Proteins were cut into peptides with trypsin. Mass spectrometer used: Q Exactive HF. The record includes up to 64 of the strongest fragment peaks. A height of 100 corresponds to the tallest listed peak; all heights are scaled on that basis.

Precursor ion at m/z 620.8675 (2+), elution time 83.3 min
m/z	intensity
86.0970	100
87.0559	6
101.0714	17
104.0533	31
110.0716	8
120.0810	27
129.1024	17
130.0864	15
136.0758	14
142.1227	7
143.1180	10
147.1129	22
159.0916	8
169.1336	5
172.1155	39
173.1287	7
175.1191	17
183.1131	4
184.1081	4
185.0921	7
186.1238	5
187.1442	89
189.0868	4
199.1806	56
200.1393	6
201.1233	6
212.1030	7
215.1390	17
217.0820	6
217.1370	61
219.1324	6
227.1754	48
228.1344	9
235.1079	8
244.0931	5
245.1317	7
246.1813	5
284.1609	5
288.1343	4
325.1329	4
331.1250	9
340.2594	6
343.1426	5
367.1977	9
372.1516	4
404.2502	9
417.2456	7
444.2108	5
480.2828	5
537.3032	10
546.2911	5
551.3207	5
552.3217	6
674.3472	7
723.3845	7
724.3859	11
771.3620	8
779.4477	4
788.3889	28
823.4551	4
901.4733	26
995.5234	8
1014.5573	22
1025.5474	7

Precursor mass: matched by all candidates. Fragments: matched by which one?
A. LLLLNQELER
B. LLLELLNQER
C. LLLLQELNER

Best fit: A

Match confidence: 0.99
Explained peaks:
175.1191,y1
417.2456,y3
546.2911,y4
674.3472,y5
788.3889,y6
901.4733,y7
1014.5573,y8
227.1754,b2
340.2594,b3
771.3620,y6-17
199.1806,a2
372.1516,int(NQE)
86.0970,imm. L/I
87.0559,imm. N
101.0714,imm. Q